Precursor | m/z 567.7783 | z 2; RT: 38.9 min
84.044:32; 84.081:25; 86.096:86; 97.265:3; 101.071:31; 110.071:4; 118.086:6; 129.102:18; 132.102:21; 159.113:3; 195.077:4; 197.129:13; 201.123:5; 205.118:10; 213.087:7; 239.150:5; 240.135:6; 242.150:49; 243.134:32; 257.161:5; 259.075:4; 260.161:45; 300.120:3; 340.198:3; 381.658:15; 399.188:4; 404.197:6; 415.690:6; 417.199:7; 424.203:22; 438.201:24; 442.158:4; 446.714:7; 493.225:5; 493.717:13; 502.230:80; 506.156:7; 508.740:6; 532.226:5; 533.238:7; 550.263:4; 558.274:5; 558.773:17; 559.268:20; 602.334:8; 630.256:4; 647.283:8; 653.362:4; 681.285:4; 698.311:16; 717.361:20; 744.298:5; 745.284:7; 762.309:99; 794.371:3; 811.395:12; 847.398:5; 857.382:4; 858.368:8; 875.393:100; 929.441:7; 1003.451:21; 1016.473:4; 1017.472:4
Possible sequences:
1) KQM[Oxidation]ENDIQL - confident
Modifications: oxidation on M3; Molecular formula: C46H79N13O18S; Calculated monoisotopic mass: 1133.5387 Da; Precursor error: +3.0 ppm; Bond coverage: 7 of 8; Protein match: Centromere-associated protein E (CENPE, Q02224); Location: 663-671; Measured neutral mass: 1133.542 Da
Assignments: 84.044 [immonium E-H2O] | 84.081 [immonium K-NH3] | 86.096 [immonium L/I] | 101.071 [immonium Q] | 132.102 [y1] | 239.150 [b2-H2O] | 240.135 [b2-NH3] | 242.150 [y2-H2O] | 243.134 [y2-NH3] | 257.161 [b2] | 260.161 [y2] | 340.198 [b3-CH4SO] | 381.658 [b6²⁺] | 404.197 [b3] | 438.201 [b7²⁺] | 493.225 [b8-H2O²⁺] | 493.717 [b8-NH3²⁺] | 502.230 [b8²⁺] | 506.156 [int(M[Oxidation]END)] | 533.238 [b4] | 558.773 [precursor-H2O²⁺] | 559.268 [precursor-NH3²⁺] | 630.256 [b5-NH3] | 647.283 [b5] | 698.311 [b6-CH4SO] | 744.298 [b6-H2O] | 745.284 [b6-NH3] | 762.309 [b6] | 811.395 [b7-CH4SO] | 847.398 [a7] | 857.382 [b7-H2O] | 858.368 [b7-NH3] | 875.393 [b7] | 1003.451 [b8]
Probably co-isolated: KLM[Oxidation]NVDPDSV/2 at m/z 567.28, with 118.086 [y1] | 205.118 [y2] | 417.199 [y4] | 532.226 [y5] | 602.334 [b5] | 717.361 [b6] | 929.441 [b8] | 1016.473 [b9]

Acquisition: The biological source of the sample is Homo sapiens. Sample details: run type: fraction series; strain: SK-N-MC expressing HLA-A*02:01; material: cells; health: Ewing sarcoma; treatment: interferon gamma; dose: 100 IU/mL; time: 24 h; extract: HLA class I peptides (bb7.2 immunoprecipitation); fraction: 7. Undigested sample; no protease applied. MS instrument: Orbitrap Fusion | fragmentation: HCD.